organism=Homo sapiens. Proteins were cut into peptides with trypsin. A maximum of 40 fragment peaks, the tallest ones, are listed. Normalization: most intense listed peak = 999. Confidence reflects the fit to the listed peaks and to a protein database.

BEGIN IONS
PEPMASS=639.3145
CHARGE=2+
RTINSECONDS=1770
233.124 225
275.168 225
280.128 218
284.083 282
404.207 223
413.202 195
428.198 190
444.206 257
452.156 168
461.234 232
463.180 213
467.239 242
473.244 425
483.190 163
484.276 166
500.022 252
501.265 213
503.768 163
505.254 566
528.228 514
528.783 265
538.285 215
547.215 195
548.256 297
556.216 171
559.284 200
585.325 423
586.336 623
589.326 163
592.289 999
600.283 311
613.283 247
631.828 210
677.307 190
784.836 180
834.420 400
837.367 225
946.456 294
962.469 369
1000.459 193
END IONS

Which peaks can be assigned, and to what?
y5 (592.289), y4 (505.254), y7 (834.420), y8 (962.469), b4 (444.206), y2 (275.168), y3 (404.207), y9(2+) (538.285), b5-17 (556.216), int(LQEL) (484.276)

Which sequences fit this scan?
DSLQELSTEQK 99%